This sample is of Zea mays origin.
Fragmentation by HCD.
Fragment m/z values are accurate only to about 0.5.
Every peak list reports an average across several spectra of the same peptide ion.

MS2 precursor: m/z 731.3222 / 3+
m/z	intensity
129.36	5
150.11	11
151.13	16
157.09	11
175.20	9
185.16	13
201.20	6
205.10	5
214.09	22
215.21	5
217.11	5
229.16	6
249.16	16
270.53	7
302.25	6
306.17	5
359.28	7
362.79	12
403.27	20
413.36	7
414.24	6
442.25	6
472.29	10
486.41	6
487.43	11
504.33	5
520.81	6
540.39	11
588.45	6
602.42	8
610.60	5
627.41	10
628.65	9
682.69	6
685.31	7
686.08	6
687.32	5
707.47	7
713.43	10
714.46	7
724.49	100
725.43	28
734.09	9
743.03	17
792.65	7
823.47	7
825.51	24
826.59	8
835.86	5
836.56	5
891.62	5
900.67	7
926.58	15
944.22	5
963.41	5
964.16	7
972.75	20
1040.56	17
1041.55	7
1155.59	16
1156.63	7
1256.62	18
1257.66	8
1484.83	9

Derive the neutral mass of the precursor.
The value is 2190.945 Da, the product of (m/z − 1.00728) and 3.

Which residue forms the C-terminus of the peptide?
Arginine, symbol R.

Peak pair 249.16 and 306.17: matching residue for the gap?
A difference of 57.01 is observed; it matches glycine (G), residue mass 57.02.

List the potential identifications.
TM(ox)GSESVDLTDNTTPSHGNGR
Confidence in the match: 0.99

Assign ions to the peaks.
175.20 [y1 +R]; 403.27 [y4 +GNG]; 540.39 [y5 +H]; 627.41 [y6 +S]; 724.49 [y7 +P]; 362.79 [y7++]; 825.51 [y8 +T]; 413.36 [y8++]; 926.58 [y9 +T]; 1040.56 [y10 +N]; 520.81 [y10++]; 1155.59 [y11 +D]; 1256.62 [y12 +T]; 685.31 [y13++ +L]; 1484.83 [y14 +D]; 743.03 [y14++]; 792.65 [y15++ +V]; 835.86 [y16++ +S]; 900.67 [y17++ +E]; 944.22 [y18++ +S]; 972.75 [y19++ +G]; 249.16 [b2 +TM(ox)]; 306.17 [b3 +G]; 823.47 [b8]; 707.47 [y7-NH3]; 734.09 [y14-H2O++]; 891.62 [y17-H2O++]; 504.33 [b5-H2O]; 725.43 [y7 isotope]; 826.59 [y8 isotope]; 1041.55 [y10 isotope]; 1156.63 [y11 isotope]; 1257.66 [y12 isotope]